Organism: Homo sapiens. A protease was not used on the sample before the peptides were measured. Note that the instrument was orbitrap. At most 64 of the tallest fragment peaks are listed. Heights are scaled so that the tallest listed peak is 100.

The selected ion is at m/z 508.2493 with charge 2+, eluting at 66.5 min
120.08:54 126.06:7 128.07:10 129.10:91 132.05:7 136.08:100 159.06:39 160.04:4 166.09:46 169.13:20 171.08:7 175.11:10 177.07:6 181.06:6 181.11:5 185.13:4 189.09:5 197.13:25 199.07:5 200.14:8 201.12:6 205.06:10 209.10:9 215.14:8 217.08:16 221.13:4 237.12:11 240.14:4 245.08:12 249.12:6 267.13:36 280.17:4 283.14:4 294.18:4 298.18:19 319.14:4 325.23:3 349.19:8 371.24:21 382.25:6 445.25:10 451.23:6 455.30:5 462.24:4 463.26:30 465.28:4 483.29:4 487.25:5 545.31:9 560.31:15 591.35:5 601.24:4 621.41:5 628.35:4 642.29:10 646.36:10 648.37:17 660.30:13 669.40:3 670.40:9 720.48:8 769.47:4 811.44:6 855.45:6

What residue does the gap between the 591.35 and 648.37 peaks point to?
The gap comes to 57.02. The residue that fits is glycine (G), residue mass 57.02.

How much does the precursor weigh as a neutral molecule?
1014.484 Da, obtained as 2 × (m/z − 1.00728).

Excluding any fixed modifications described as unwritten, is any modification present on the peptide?
No modification to report.

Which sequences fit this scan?
CTYGKPVTF, 0.99

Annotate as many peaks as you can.
mz,ion
120.08,imm F
136.08,imm Y
166.09,y1
177.07,a2
205.06,b2
249.12,y2-18
267.13,y2
280.17,int PVT-18
298.18,int PVT
325.23,int KPV
349.19,int YGK
382.25,int GKPV
445.25,y4-18
463.26,y4
591.35,y5
648.37,y6
811.44,y7

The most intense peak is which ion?
m/z 136.08 represents imm Y, namely the immonium ion of tyrosine.

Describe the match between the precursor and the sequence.
The theoretical m/z is 508.2495, which gives an error of -0.4 ppm.

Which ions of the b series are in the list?
b2.

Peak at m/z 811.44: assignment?
mz=811.44; ion=y7; description=the last 7 residues (YGKPVTF), charge 1+